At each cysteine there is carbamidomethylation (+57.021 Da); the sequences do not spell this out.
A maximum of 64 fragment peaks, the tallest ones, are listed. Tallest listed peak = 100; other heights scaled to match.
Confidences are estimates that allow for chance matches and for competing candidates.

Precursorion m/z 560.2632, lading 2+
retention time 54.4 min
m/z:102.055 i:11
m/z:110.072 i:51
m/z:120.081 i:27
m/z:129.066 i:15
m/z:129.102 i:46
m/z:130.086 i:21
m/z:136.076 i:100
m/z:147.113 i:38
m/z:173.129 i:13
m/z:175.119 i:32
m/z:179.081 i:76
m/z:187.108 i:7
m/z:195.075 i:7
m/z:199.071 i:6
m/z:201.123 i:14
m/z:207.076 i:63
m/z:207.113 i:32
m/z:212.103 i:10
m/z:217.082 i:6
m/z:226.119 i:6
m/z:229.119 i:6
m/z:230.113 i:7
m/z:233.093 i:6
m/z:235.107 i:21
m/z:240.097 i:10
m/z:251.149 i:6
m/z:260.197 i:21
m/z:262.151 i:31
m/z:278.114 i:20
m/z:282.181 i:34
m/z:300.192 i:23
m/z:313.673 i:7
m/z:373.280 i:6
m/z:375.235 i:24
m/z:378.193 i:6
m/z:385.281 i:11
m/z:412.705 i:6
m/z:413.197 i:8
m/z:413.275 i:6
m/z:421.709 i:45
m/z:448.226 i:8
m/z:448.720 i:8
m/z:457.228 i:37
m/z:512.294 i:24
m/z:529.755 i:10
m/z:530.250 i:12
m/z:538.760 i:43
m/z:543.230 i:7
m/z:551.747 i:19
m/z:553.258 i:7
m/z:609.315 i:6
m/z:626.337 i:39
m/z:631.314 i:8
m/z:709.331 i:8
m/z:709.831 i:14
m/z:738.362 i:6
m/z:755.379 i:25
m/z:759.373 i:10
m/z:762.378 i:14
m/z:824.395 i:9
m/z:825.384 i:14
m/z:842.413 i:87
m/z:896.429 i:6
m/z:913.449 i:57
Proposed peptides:
1) (carb)-YASENHLSR [99%]
Mods: carbamylation on the N-terminus | Chemical formula: C46H70N16O17 | Monoisotopic mass: 1118.5105 Da | Bonds covered: 8 of 8 | From protein: Transmembrane 4 L6 family member 1 (TM4SF1, P30408) | Protein positions: 37-45 | Organism: Homo sapiens | Order taken from the database: none
Matched peaks:
102.06 immonium E
110.07 immonium H
136.08 immonium Y
173.13 int(LS-CO)
175.12 y1+
179.08 a1+
199.07 int(SE-H2O)
201.12 int(LS)
207.08 b1+
217.08 int(SE)
251.15 int(HL)
262.15 y2+
278.11 b2+
313.67 y5++
375.24 y3+
378.19 y6++
412.71 y7-H2O++
413.20 y7-NH3++
421.71 y7++
448.23 y8-H2O++
457.23 y8++
512.29 y4+
551.75 parent-NH3++
609.32 y5-NH3+
626.34 y5+
755.38 y6+
824.40 y7-H2O+
825.38 y7-NH3+
842.41 y7+
896.43 y8-NH3+
913.45 y8+

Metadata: Organism of origin: Homo sapiens. Sample conditions: material: cell line; strain: SNU119. The peptides come from proteins digested with trypsin. For these spectra the fragmentation method was HCD.